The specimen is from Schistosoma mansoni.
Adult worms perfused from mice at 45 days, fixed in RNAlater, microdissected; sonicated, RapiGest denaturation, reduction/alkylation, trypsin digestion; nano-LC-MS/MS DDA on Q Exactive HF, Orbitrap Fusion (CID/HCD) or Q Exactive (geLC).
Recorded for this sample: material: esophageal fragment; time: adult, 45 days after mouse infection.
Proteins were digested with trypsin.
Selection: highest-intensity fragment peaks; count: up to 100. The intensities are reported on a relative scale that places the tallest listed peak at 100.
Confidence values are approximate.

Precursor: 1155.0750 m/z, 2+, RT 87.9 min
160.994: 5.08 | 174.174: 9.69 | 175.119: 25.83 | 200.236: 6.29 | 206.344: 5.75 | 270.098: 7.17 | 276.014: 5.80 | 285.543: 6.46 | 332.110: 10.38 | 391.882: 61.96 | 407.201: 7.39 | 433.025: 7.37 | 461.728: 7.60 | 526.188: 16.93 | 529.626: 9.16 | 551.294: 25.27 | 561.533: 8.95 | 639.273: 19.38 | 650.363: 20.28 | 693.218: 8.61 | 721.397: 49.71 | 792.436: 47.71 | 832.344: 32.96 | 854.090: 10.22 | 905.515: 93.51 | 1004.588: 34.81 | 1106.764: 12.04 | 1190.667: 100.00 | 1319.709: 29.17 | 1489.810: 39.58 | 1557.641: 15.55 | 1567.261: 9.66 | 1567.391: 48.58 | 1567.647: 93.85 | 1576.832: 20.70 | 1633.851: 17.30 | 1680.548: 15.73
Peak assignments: y1 = 175.119, y4 = 551.294, y5 = 650.363, y6 = 721.397, y7 = 792.436, y8 = 905.515, y9 = 1004.588, y10 = 1190.667, y11 = 1319.709, y13 = 1489.810, y14 = 1576.832, y15 = 1633.851, internal SED = 332.110
Peptide candidates:
#1 SGLSEDSGSGLEWVLAAVNYVR (99%)
Molecular formula: C101H157N27O35
Mass error: +0.8 ppm